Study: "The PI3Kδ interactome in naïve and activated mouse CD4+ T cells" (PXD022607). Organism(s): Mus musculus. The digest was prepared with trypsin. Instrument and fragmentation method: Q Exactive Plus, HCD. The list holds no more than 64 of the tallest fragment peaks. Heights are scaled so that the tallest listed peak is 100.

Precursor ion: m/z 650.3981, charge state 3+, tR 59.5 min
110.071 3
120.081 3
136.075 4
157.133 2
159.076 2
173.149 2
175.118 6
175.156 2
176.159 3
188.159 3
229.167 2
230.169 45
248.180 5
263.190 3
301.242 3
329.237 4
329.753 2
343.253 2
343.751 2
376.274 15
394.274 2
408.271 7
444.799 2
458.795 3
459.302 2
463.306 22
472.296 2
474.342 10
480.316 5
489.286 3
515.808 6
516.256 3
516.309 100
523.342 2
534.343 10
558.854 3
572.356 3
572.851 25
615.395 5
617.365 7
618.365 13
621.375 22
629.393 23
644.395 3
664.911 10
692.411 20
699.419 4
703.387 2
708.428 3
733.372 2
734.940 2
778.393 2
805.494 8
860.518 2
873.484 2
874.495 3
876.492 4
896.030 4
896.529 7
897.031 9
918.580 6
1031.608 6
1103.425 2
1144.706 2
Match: [TMT6plex]-VK[TMT6plex]ETDILASASK[TMT6plex] [0.99]
Mods: a TMT 6/10/11-plex tag on the N-terminus, a TMT 6/10/11-plex tag on K2 and a TMT 6/10/11-plex tag on K12; Formula: C78[13C]12H156N17[15N]3O26; Error: -4.5 ppm; Share of listed intensity explained: 70%; Backbone bonds with an ion: 11 of 11; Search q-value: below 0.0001; From protein: Telomere-associated protein RIF1 (Rif1, Q6PR54); Position in protein: 1991-2002; Measured neutral mass: 1948.172 Da; Order taken from the database: none
Assignments: internal-AS (159.076); intact tag (230.169); a(1) (301.242); b(1) (329.237); b(2)^2+ (343.751); y(1) (376.274); b(3)^2+ (408.271); b(4)^2+ (458.795); y(2) (463.306); b(5)^2+ (516.309); y(3) (534.343); b(6)^2+ (572.851); y(4) (621.375); b(7)^2+ (629.393); precursor-18^3+ (644.395); b(8)^2+ (664.911); y(5) (692.411); b(9)-18^2+ (699.419); b(9)^2+ (708.428); b(10)-18^2+ (734.940); y(6) (805.494); y(7) (918.580); b(5) (1031.608)